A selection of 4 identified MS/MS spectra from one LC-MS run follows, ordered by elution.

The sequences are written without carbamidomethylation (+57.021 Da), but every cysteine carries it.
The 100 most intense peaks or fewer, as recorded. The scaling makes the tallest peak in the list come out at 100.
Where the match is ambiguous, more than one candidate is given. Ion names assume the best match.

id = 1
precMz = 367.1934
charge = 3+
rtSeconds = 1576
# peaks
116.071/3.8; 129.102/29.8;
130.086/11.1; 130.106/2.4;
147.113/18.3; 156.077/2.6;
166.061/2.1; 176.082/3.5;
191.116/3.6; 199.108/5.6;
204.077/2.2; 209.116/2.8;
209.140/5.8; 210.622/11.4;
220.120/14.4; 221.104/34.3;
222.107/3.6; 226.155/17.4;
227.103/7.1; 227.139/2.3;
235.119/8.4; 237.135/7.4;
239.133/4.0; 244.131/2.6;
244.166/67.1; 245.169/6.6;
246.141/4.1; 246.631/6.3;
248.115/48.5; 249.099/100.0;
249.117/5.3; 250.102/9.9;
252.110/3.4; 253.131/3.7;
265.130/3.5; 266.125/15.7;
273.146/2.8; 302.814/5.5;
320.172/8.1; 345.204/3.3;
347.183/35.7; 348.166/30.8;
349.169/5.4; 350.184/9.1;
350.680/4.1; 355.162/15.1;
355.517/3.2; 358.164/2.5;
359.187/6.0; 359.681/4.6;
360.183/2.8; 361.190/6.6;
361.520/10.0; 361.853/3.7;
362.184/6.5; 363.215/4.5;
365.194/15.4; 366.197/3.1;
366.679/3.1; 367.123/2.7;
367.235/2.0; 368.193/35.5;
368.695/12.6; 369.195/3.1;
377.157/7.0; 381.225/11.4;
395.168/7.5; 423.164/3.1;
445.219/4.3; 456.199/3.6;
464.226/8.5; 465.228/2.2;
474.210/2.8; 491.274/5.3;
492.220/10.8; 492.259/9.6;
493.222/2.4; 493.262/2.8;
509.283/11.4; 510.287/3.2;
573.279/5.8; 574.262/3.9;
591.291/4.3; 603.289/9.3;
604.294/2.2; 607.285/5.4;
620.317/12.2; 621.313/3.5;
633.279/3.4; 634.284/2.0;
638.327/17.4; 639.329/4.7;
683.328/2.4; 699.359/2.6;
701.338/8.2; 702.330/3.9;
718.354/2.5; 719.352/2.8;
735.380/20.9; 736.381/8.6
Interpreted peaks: y1 (147.113), y2 (244.166), y3 (381.225), y3(2+) (191.116), y4 (509.283), y5 (638.327), y6 (735.380), b2 (266.125), b3 (365.194), b5 (591.291), b6 (719.352), y1-18 (129.102), y1-17 (130.086), y2-18 (226.155), y2-17 (227.139), y3-18 (363.215), y4-18 (491.274), y4-17 (492.259), y4-17(2+) (246.631), y5-18 (620.317), y6-17 (718.354), y6-18(2+) (359.187), y6-17(2+) (359.681), b2-18 (248.115), b2-17 (249.099), b3-18 (347.183), b3-17 (348.166), b4-17 (445.219), b5-18 (573.279), b5-17 (574.262), b6-18 (701.338), parent-18(3+) (361.190), parent-17(3+) (361.520), PE-28 internal (199.108), HV-28 internal (209.140), PE internal (227.103), HP internal (235.119), HV internal (237.135), PEQ internal (355.162), EQH-18 internal (377.157), EQH internal (395.168), PEQH internal (492.220), y1-18 M+1 (130.106), y2 M+1 (245.169), b2-18 M+1 (249.117), b2-17 M+1 (250.102), b3-17 M+1 (349.169), y6-17(2+) M+1 (360.183), parent-17(3+) M+1 (361.853), b3 M+1 (366.197), PEQH internal M+1 (493.222), y4-17 M+1 (493.262), y4 M+1 (510.287), y5 M+1 (639.329), y6 M+1 (736.381)
Peptide: QHVPEQHPK, probability 99%
Calculated monoisotopic mass: 1098.5570 Da; Intensity explained: 73%; Bonds covered: 7 of 8

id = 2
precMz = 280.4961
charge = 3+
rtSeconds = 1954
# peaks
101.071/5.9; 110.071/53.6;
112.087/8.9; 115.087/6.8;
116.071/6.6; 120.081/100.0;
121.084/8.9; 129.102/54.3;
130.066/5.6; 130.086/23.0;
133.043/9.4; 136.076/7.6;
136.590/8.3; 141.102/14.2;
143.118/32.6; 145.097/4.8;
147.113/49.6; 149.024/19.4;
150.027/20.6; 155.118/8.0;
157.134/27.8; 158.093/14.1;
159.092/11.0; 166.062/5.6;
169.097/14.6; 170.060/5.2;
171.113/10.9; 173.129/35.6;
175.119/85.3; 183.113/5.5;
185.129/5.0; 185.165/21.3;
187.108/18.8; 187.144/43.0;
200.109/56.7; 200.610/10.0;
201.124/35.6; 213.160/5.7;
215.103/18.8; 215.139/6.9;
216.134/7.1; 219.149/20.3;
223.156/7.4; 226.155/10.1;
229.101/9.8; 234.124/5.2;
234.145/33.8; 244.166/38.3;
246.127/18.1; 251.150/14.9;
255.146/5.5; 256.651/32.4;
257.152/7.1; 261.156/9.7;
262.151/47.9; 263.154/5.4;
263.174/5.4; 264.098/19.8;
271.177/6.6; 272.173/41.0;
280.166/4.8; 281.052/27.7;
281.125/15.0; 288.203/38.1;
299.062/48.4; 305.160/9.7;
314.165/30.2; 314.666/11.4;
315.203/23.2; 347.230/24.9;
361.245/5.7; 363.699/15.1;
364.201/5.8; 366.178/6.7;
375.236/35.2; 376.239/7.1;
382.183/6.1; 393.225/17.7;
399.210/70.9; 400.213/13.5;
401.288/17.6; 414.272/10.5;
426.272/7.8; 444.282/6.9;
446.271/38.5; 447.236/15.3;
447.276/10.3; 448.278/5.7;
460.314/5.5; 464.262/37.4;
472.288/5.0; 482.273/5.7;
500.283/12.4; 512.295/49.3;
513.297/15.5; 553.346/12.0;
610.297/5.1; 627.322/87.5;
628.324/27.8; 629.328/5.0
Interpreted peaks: y1 (175.119), y2 (262.151), y3 (399.210), y3(2+) (200.109), y4 (512.295), y4(2+) (256.651), y5 (627.322), y5(2+) (314.165), y6(2+) (363.699), b2 (213.160), y1-17 (158.093), y3-17 (382.183), y5-17 (610.297), y5-18(2+) (305.160), a2 (185.165), DLH internal (366.178), immonium H (110.071), immonium R-17 (112.087), y3(2+) M+1 (200.610), y4(2+) M+1 (257.152), y2 M+1 (263.154), y5(2+) M+1 (314.666), y6(2+) M+1 (364.201), y3 M+1 (400.213), y4 M+1 (513.297), y5 M+1 (628.324), y5 M+2 (629.328)
Peptide: IVDLHSR, probability 99%
Calculated monoisotopic mass: 838.4661 Da; Intensity explained: 35%; Bonds covered: 6 of 6

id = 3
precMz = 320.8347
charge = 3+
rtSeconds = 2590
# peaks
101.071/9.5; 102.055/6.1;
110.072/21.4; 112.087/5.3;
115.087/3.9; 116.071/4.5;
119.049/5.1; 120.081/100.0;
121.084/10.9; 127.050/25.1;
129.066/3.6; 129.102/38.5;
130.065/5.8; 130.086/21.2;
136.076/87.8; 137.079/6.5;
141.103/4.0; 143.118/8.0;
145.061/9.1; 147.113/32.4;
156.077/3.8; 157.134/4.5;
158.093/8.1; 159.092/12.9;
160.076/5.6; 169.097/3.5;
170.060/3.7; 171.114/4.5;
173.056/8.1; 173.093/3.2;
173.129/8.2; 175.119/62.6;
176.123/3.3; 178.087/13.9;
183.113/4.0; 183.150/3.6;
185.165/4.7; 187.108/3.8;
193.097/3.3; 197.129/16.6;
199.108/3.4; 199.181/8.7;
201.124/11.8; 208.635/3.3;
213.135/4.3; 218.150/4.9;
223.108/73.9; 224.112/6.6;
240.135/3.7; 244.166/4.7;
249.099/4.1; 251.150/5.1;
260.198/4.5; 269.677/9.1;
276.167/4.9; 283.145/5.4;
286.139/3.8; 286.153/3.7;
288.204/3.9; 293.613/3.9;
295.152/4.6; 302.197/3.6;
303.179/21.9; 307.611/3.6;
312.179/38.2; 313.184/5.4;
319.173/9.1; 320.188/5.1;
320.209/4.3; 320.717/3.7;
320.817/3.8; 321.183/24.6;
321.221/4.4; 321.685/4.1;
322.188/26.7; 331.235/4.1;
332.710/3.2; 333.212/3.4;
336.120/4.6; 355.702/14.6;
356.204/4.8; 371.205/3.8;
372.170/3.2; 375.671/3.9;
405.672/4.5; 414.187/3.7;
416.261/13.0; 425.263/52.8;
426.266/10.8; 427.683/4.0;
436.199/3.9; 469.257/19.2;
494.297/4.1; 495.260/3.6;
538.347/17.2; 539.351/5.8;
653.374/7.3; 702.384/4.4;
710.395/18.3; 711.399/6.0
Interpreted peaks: y1 (175.119), y2 (312.179), y3 (425.263), y3(2+) (213.135), y4 (538.347), y4(2+) (269.677), y5 (653.374), y6 (710.395), y6(2+) (355.702), y1-17 (158.093), y2-17 (295.152), a2 (223.108), GDI internal (286.139), YGD internal (336.120), immonium H (110.072), immonium R-17 (112.087), immonium Y (136.076), immonium Y M+1 (137.079), y1 M+1 (176.123), a2 M+1 (224.112), y2 M+1 (313.184), y6(2+) M+1 (356.204), y3 M+1 (426.266), y4 M+1 (539.351), y6 M+1 (711.399)
Peptide: SYGDILHR, probability 99%
Calculated monoisotopic mass: 959.4825 Da; Intensity explained: 42%; Bonds covered: 6 of 7

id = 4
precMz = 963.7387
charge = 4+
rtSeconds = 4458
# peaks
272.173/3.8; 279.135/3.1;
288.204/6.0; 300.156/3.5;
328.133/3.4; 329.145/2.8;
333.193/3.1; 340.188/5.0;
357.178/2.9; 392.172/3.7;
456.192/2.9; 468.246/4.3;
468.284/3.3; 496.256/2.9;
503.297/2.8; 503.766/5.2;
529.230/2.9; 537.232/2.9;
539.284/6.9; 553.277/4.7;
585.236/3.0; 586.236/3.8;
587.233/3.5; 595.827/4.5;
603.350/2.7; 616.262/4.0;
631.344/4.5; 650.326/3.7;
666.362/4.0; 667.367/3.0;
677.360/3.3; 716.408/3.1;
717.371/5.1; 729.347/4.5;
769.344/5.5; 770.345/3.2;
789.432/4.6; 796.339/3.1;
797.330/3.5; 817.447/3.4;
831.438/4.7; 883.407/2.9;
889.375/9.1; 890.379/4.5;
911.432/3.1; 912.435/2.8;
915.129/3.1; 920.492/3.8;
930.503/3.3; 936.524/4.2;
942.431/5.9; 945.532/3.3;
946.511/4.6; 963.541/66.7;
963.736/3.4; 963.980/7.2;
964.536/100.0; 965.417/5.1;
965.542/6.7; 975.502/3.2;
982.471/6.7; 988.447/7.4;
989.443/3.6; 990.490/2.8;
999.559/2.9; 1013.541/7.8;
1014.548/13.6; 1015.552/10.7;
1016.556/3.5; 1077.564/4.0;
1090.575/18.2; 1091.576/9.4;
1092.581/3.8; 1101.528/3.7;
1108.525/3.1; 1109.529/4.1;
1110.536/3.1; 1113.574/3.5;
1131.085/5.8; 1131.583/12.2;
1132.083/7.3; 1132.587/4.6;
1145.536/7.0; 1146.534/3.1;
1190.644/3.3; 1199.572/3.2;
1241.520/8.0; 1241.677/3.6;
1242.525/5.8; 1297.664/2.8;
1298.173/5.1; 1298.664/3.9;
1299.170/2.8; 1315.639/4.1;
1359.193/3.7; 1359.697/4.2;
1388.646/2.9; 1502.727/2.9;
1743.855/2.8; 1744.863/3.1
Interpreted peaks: y3 (392.172), y4 (529.230), y5 (616.262), y6 (729.347), y7 (889.375), y8 (988.447), y9 (1101.528), y12 (1388.646), y15 (1743.855), y17(2+) (990.490), y20(2+) (1131.085), y23(2+) (1297.664), b3 (340.188), b8 (883.407), b9 (982.471), b10 (1145.536), b12 (1315.639), parent(4+) (963.736), ELG internal (300.156), y7 M+1 (890.379), parent(4+) M+1 (963.980), y8 M+1 (989.443), y20(2+) M+1 (1131.583), y20(2+) M+2 (1132.083), y20(2+) M+3 (1132.587), b10 M+1 (1146.534), y23(2+) M+1 (1298.173), y15 M+1 (1744.863)
Peptide: IPELGEEDVYIGYLPLAHVLELSAELVCLSHGCR, probability 99%
Calculated monoisotopic mass: 3850.9274 Da; Intensity explained: 22%; Bonds covered: 17 of 33

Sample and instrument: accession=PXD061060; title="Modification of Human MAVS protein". Sample species: Homo sapiens. Digestion enzyme: trypsin. MS/MS on Orbitrap Exploris 480, fragmentation by HCD.